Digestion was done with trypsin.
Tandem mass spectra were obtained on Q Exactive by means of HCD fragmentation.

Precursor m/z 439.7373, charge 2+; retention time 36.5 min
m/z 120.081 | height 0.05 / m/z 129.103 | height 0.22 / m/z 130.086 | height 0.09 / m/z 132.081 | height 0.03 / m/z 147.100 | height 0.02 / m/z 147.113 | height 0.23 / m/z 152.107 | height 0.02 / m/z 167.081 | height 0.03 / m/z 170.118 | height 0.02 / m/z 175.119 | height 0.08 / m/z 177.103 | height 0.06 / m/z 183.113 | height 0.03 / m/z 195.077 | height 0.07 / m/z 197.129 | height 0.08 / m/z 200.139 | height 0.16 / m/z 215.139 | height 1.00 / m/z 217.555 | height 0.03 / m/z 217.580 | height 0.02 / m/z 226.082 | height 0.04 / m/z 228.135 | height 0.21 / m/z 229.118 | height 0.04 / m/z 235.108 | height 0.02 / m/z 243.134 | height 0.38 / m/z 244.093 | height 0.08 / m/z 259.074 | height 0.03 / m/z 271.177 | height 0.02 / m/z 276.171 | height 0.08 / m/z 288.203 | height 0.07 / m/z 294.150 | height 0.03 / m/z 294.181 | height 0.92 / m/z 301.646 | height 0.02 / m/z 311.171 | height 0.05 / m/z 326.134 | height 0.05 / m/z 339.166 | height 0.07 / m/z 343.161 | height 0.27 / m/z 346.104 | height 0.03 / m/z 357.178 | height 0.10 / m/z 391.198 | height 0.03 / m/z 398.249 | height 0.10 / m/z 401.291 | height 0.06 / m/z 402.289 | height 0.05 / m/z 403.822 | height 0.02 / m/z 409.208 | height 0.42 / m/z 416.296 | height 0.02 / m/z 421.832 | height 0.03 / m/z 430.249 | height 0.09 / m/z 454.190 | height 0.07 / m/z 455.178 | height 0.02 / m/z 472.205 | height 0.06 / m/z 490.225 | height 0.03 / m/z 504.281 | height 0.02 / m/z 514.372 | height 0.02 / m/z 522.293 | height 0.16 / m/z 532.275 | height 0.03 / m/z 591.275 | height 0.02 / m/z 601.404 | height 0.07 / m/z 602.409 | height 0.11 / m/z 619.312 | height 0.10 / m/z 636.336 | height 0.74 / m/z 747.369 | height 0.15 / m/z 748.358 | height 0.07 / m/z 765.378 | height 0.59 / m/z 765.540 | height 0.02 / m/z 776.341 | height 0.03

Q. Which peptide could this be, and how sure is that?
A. LENIDFK
Match confidence: 99%

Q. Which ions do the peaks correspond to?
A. {"y1+": 147.113, "y2+": 294.181, "y3+": 409.208, "y4+": 522.293, "y5+": 636.336, "y6+": 765.378, "b2+": 243.134, "b3+": 357.178, "y1-H2O+": 129.103, "y1-NH3+": 130.086, "y2-H2O+": 276.171, "y3-H2O+": 391.198, "y4-H2O+": 504.281, "y5-NH3+": 619.312, "y6-H2O+": 747.369, "y6-NH3+": 748.358, "b3-H2O+": 339.166, "a2+": 215.139, "int(NI-CO)": 200.139, "int(EN-H2O)": 226.082, "int(NI)": 228.135, "int(ID)": 229.118, "int(EN)": 244.093, "int(NID)": 343.161, "int(ENID)": 472.205, "imm. F": 120.081}

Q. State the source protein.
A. Adenylosuccinate lyase (ADSL, P30566), residues 69 to 75.